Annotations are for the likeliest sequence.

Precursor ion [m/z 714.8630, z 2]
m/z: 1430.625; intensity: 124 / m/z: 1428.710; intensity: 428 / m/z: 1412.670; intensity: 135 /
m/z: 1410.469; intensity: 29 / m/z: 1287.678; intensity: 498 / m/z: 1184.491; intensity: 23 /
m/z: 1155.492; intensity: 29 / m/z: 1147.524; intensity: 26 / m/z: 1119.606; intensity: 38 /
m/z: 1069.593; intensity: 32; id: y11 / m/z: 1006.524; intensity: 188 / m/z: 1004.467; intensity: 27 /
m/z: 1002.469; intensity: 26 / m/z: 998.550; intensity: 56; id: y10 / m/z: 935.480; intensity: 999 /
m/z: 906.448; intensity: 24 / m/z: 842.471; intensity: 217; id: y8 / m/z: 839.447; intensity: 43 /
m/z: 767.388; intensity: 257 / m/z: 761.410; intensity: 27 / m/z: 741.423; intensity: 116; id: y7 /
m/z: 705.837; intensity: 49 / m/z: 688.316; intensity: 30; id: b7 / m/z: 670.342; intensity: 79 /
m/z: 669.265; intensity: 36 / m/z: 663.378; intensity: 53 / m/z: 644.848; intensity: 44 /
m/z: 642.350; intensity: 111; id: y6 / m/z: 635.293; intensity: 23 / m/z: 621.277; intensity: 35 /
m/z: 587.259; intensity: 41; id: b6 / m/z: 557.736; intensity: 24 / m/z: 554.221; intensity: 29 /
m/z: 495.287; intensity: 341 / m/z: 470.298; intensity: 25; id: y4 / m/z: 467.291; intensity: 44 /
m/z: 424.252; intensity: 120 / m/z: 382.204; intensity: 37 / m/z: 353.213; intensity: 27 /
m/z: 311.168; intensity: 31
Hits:
- EETAGVTVGDPVVR	fair, 80%
- other	speculative, 20%

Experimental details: In terms of species, the sample is from Periconia digitata. Conditions of this sample: strain: Y3 (CNCM I-4278); material: mycelium. Protease used: trypsin. Data were collected on timsTOF Pro.